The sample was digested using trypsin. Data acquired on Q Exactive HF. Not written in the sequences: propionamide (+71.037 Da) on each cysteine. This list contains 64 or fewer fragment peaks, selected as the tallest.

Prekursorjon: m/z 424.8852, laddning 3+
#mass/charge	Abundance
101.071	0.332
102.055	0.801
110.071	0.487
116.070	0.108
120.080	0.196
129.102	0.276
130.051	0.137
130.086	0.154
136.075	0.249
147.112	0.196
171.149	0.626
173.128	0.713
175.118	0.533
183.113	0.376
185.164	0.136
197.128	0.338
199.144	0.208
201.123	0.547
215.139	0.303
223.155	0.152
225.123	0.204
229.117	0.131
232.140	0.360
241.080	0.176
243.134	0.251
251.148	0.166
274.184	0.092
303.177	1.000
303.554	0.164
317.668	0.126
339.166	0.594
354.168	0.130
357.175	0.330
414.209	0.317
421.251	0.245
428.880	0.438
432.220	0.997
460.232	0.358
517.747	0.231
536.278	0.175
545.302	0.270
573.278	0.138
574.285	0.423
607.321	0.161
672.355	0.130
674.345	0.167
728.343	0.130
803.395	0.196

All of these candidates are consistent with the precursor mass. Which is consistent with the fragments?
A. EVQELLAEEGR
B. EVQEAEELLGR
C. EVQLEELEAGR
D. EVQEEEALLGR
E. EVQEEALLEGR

Option C.

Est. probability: 99%
Fragment assignments: 303.177 is y3, 432.220 is y4, 102.055 is a1, 339.166 is b3-H2O, 201.123 is a2, 175.118 is y1, 232.140 is y2, 101.071 is immonium Q, 357.175 is b3, 414.209 is y4-H2O, 215.139 is int. LE-CO, 545.302 is y5, 243.134 is int. LE, 225.123 is int. LE-H2O, 803.395 is y7, 674.345 is y6, 229.117 is b2, 728.343 is b6